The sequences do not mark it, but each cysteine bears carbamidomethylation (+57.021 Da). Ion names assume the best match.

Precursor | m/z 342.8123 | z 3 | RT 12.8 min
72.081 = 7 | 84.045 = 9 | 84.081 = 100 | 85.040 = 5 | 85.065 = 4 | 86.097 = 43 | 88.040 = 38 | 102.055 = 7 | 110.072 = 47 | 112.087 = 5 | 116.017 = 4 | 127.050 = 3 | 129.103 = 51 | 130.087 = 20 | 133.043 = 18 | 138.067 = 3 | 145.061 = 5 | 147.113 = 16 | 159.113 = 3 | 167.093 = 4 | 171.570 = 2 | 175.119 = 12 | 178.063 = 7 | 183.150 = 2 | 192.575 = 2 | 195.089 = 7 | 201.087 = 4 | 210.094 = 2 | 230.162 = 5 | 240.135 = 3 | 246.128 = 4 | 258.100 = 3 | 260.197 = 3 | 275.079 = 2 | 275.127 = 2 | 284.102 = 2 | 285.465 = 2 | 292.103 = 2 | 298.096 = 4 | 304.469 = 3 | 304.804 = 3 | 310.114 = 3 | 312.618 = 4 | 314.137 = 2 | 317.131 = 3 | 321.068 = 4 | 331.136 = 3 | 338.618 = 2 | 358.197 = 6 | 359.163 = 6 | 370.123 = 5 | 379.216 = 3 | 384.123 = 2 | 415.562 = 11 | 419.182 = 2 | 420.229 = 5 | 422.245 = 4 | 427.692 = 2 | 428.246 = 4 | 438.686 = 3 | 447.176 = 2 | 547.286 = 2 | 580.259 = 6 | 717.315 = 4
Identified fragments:
147.113	y1 +K
260.197	y2 +L
420.229	y3 +C
580.259	y4 +C
717.315	y5 +H
359.163	y5²⁺
427.692	y6²⁺ +H
285.465	y6³⁺
304.469	y7³⁺ +G
310.114	b3 +DGH
447.176	b4 +H
384.123	b6²⁺ +CC
129.103	y1-H2O
130.087	y1-NH3
419.182	y6-NH3²⁺
292.103	b3-H2O
88.040	a1
145.061	a2
84.081	imm. K-NH3
86.097	imm. L/I
110.072	imm. H
133.043	imm. C(cam)
304.804	y7³⁺+i
Leading candidate: DGHHCCLK
Match confidence: 0.99
Molecular formula: C40H63N15O13S2
Explained intensity: 69%
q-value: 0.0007
Protein: Four and a half LIM domains protein 1 (FHL1, Q13642)
Species: Homo sapiens

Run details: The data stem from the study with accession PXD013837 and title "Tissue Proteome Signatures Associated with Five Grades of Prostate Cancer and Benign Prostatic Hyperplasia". Organism of origin: Homo sapiens. Label-free proteomics profiled prostate tissues from prostate cancer patients across five Gleason-based grades relative to benign prostatic hyperplasia to find proteins that separate low and high grade disease. This deposit contains only the five benign prostatic hyperplasia tissues. Radical prostatectomy tissue in RNAlater, lysed in 6 M urea/DTT, reduced, alkylated, trypsin digested, HLB SPE desalted; nanoLC C18 reversed phase, Orbitrap positive-mode data-dependent HCD, label-free. The sample: material: prostate tissue; clinical group: benign prostatic hyperplasia. Protease for the digest: trypsin. The measurements used Q Exactive as the mass spectrometer and HCD for fragmentation.